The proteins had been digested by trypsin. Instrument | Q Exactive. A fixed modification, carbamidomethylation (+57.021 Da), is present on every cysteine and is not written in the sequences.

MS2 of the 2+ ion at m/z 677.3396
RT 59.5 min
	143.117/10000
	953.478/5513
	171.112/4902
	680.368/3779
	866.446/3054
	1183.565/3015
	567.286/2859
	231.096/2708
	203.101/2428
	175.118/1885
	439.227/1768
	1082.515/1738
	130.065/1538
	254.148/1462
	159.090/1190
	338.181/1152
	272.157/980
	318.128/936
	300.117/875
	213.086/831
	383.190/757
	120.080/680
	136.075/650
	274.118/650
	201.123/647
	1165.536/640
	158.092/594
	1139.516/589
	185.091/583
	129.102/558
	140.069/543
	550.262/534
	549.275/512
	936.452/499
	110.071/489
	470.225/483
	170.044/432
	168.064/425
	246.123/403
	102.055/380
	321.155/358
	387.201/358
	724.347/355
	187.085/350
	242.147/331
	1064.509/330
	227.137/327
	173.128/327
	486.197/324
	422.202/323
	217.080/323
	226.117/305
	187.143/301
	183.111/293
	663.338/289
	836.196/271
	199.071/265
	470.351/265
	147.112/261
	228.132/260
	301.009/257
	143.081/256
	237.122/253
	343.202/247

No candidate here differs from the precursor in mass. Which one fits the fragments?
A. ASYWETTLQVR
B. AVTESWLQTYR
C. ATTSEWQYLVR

B

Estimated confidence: very high
Fragment matches: 143.117 [a2], 953.478 [y7], 171.112 [b2], 680.368 [y5], 866.446 [y6], 1183.565 [y9], 567.286 [y4], 231.096 [int TE], 203.101 [int TE-28], 175.118 [y1], 439.227 [y3], 1082.515 [y8], 254.148 [b3-18], 159.090 [Imm-W], 338.181 [y2], 272.157 [b3], 318.128 [int TES], 300.117 [int TES-18], 213.086 [int TE-18], 383.190 [b4-18], 136.075 [Imm-Y], 274.118 [int SW], 201.123 [int VT], 158.092 [y1-17], 550.262 [y4-17], 549.275 [y4-18], 936.452 [y7-17], 470.225 [b5-18], 246.123 [int SW-28], 102.055 [Imm-E], 321.155 [y2-17], 387.201 [int SWL], 242.147 [int LQ], 1064.509 [y8-18], 173.128 [int VT-28], 422.202 [y3-17], 217.080 [int ES], 183.111 [int VT-18], 663.338 [y5-17], 199.071 [int ES-18]